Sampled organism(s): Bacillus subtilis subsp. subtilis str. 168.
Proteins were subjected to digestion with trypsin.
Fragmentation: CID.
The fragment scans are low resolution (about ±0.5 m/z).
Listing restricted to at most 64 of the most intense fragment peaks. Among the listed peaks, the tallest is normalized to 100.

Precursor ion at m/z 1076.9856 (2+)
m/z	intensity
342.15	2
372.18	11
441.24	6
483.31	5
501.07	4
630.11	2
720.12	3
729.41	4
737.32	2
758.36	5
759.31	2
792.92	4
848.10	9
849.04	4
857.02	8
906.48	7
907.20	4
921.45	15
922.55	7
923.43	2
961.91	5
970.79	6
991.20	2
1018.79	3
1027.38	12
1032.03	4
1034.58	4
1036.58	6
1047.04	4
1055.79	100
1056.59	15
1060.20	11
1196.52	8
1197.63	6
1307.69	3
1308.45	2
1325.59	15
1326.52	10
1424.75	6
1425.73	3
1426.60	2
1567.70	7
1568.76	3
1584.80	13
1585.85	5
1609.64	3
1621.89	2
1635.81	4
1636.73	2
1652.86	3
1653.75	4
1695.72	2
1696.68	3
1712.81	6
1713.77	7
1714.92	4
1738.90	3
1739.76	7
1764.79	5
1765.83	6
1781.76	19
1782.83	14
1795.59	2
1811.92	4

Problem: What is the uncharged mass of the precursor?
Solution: 2151.957 Da, calculated as (m/z − 1.00728) × 2.

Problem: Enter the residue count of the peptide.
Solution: It contains 17 residues.

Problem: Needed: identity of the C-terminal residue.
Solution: That is lysine (K).

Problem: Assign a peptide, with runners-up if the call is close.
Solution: [+43.0058]-GIQVQC[+57.0215]VEC[+57.0215]DYKEEPQK
Match confidence: fairly confident, 85%

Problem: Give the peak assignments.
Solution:
* 342.15 = b(3)
* 372.18 = y(3)
* 441.24 = b(4)
* 483.31 = y(4)-H2O
* 729.41 = b(6)
* 758.36 = y(6)
* 759.31 = y(6) iso1
* 792.92 = y(12)^2
* 848.10 = y(13)-H2O^2
* 857.02 = y(13)^2
* 906.48 = y(14)^2
* 921.45 = y(7)
* 922.55 = y(7) iso1
* 1027.38 = y(16)^2
* 1036.58 = y(8)
* 1196.52 = y(9)
* 1197.63 = y(9) iso1
* 1307.69 = y(10)-H2O
* 1325.59 = y(10)
* 1326.52 = y(10) iso1
* 1424.75 = y(11)
* 1425.73 = y(11) iso1
* 1567.70 = y(12)-NH3
* 1568.76 = y(12)-NH3 iso1
* 1584.80 = y(12)
* 1585.85 = y(12) iso1
* 1635.81 = b(13)-NH3
* 1636.73 = b(13)-NH3 iso1
* 1652.86 = b(13)
* 1653.75 = b(13) iso1
* 1695.72 = y(13)-NH3
* 1712.81 = y(13)
* 1713.77 = y(13) iso1
* 1764.79 = b(14)-NH3
* 1765.83 = b(14)-NH3 iso1
* 1781.76 = b(14)
* 1782.83 = b(14) iso1
* 1811.92 = y(14)

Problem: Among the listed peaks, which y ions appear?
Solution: y3, y6, y7, y8, y9, y10, y11, y12, y13, y14 and y16.

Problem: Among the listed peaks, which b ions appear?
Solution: b3, b4, b6, b13 and b14.

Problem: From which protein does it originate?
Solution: DNA topoisomerase 1 (topA, P39814), residues 675 to 691.